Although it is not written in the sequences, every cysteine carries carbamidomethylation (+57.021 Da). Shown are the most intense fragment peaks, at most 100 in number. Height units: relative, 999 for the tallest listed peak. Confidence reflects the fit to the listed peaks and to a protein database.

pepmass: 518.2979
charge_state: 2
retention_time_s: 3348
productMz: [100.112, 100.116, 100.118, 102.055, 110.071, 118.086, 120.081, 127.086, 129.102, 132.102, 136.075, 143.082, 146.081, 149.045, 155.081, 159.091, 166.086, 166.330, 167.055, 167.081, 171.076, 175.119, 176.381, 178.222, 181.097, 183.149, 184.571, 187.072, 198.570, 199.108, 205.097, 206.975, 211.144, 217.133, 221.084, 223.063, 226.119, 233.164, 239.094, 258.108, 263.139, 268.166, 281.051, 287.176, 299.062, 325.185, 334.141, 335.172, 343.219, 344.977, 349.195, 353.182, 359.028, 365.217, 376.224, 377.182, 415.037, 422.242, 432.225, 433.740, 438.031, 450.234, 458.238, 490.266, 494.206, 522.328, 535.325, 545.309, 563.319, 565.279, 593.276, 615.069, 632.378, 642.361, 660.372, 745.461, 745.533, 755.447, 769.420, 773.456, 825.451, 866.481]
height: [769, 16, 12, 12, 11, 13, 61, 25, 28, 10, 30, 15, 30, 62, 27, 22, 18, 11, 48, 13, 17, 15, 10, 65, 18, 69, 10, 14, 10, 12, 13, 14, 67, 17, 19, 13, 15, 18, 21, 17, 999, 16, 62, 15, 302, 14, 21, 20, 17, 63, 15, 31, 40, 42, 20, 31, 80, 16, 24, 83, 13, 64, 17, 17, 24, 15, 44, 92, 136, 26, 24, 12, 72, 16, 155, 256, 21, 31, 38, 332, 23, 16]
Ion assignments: y(1) 166.09, y(2) 263.14, y(3) 376.22, y(8) 825.45, b(2) 211.14, b(4) 365.22, b(6) 563.32, b(7) 660.37, b(8) 773.46, b(6)-H2O 545.31, b(7)-H2O 642.36, b(8)-H2O 755.45, a(2) 183.15, a(6) 535.33, a(7) 632.38, a(8) 745.46, int(PG-CO) 127.09, int(PG) 155.08, int(PT-H2O) 181.10, int(PT) 199.11, int(PGPT) 353.18, int(PPGPT) 450.23, immonium F 120.08
Best hit: LPPGPTPLPF
Probability: 99%
PTMs: none | Chemical formula: C52H78N10O12 | Error: +1.1 ppm | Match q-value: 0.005 | Order taken from the database: L1-P2, P3-G4, P5-T6

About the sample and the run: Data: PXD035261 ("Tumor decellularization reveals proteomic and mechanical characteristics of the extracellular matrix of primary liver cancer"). organism=Homo sapiens. The proteins underwent trypsin digestion. Tandem mass spectra were obtained on Orbitrap Fusion Lumos by means of HCD fragmentation.